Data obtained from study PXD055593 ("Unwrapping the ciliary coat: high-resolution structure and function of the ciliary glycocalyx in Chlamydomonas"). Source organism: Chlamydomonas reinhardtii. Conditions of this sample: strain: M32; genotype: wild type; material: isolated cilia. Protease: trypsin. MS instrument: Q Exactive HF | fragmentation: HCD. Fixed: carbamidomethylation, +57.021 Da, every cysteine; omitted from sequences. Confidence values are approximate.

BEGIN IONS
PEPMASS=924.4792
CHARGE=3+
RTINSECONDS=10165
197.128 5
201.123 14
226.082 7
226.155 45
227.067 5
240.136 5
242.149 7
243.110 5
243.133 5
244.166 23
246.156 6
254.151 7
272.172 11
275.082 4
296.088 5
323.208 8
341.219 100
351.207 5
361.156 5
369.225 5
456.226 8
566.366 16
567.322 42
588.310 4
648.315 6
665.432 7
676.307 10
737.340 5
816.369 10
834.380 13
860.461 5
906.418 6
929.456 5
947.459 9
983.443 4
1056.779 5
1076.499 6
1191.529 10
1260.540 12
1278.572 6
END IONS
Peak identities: y2+ at 244.166; y3+ at 341.219; y5+ at 566.366; y6+ at 665.432; b4+ at 456.226; b6+ at 676.307; b8+ at 834.380; b9+ at 947.459; b10+ at 1076.499; b11+ at 1191.529; b12+ at 1278.572; y2-H2O+ at 226.155; y3-H2O+ at 323.208; b8-H2O+ at 816.369; b9-H2O+ at 929.456; b12-H2O+ at 1260.540; a6+ at 648.315; int(VP) at 197.128; int(SL) at 201.123; int(LQ) at 242.149; int(QN) at 243.110; int(IE) at 243.133; int(NC) at 275.082; int(CLS) at 361.156
Match: PPFNGYGTIEDSLQNCLSLVPKPPK [0.90]
Modifications: only the fixed ones
Formula: C125H195N31O38S
Precursor error: +5.7 ppm
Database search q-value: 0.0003
Organism: Chlamydomonas reinhardtii
Neutral mass: 2770.416 Da
Termini: one end was not made by the enzyme
Order taken from the database: P1-N4, G5-Y6, G7-T8, L13-L19, P21-K22, P24-K25